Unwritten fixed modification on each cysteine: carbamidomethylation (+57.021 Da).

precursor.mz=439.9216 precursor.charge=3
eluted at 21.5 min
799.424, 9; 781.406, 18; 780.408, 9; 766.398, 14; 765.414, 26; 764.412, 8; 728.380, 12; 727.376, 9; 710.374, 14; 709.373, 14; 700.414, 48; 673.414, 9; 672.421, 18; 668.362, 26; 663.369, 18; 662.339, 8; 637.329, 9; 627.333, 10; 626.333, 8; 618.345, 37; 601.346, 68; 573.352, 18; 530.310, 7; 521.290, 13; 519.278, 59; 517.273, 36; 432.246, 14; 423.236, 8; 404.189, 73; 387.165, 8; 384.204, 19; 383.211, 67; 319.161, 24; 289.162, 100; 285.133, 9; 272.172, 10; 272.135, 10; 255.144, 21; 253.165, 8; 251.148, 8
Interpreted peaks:
601.346	b5
519.278	y5
700.414	b6
618.345	y6
319.161	y3
573.352	a5
672.421	a6
432.246	y4
253.165	b2-NH3
530.310	b4
Peptide call: IRPYAVVSLDGK (prob. 99%)
Elemental formula: C60H100N16O17 | Precursor mass error: -1.7 ppm | Matched intensity: 33% | Bonds covered: 6 of 11 | Observed mass: 1316.743 Da

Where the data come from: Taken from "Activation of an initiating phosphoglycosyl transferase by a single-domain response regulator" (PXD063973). Taxon: Myxococcus xanthus DK 1622. Experimental condition: strain: DK1622 background; material: cells. The protein sample was treated with trypsin for digestion. The instrument in this experiment was Orbitrap Exploris 480; ions were fragmented by HCD.